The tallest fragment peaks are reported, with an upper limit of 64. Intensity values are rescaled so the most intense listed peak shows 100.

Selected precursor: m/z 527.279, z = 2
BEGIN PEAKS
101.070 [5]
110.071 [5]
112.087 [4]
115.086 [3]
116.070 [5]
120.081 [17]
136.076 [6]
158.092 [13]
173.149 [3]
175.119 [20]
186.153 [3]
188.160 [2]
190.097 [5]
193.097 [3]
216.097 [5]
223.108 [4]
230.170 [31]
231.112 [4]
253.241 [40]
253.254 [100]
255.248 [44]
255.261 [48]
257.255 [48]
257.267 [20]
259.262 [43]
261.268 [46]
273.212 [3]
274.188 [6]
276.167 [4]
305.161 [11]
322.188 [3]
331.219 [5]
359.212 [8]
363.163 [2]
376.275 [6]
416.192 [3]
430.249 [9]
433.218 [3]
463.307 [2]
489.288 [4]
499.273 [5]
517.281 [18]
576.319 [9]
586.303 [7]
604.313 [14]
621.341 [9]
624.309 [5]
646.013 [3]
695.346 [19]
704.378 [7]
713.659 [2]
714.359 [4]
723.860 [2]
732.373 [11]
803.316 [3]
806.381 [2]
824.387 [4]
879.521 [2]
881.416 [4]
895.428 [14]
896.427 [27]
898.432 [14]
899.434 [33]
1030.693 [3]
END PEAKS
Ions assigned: 101.07 [immonium Q], 112.09 [immonium R-NH3], 120.08 [immonium F], 158.09 [y1-NH3+], 175.12 [y1+], 230.17 [whole tag], 305.16 [y2-NH3+], 322.19 [y2+], 331.22 [a1+], 359.21 [b1+], 363.16 [int(SQF)], 430.25 [b2+], 433.22 [y3-NH3+], 489.29 [a3+], 499.27 [b3-H2O+], 517.28 [b3+], 576.32 [a4+], 586.30 [b4-H2O+], 604.31 [b4+], 624.31 [y5+], 695.35 [y6+], 704.38 [a5+], 714.36 [b5-H2O+], 732.37 [b5+]
Putative IDs:
1. (tmt)-EASSQFR, probability 99%
Mods: a TMT 6/10/11-plex tag on the N-terminus; Calculated mass: 1052.5454 Da; Bond coverage: 6 of 6; Protein: Bardet-Biedl syndrome 4 protein (MGAL_10B061806, A0A8B6G7M2); Stretches of unproven order: none

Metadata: In terms of species, the sample is from Mytilus galloprovincialis. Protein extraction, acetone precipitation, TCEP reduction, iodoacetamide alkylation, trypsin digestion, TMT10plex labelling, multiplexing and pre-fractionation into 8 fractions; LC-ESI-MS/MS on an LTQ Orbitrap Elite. The sample: material: oocytes; multiplexed conditions: seawater control, DMSO 1.5 M, ethylene glycol 1.5 M, each cryoprotectant with flash freezing or monitored slow freezing; fraction: 2. Protein cleavage by trypsin. Acquisition was done on LTQ Orbitrap Elite.